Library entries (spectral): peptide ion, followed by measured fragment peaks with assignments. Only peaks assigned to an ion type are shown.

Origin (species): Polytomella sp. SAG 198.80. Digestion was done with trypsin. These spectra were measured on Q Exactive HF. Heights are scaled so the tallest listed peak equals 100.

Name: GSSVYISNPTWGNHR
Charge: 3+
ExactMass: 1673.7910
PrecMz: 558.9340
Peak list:
136.076	5 <imm Y>
175.119	5 <y(1)>
201.123	2 <int(IS)>
202.082	1 <int(SN)>
214.082	4 <b(3)-H2O>
249.159	8 <int(YI-CO)>
277.154	3 <int(YI)>
313.150	2 <b(4)-H2O>
350.173	2 <int(SVY)>
385.683	2 <y(6)^2+>
425.207	3 <y(7)-H2O^2+>
426.218	1 <y(3)>
434.215	13 <y(7)^2+>
466.219	2 <y(4)-NH3>
483.240	16 <y(4)>
491.235	3 <y(8)^2+>
525.744	1 <y(9)-H2O^2+>
526.239	3 <y(9)-NH3^2+>
534.751	3 <y(9)^2+>
652.294	3 <y(5)-NH3>
669.320	40 <y(5)>
672.822	3 <y(11)^2+>
742.345	8 <b(14)-NH3^2+>
752.344	9 <y(6)-H2O>
770.364	23 <y(6)>
849.401	10 <y(7)-H2O>
867.420	100 <y(7)>
981.465	15 <y(8)>
1051.463	5 <y(9)-NH3>
1068.497	73 <y(9)>
1181.583	7 <y(10)>
Estimated confidence: high, 99%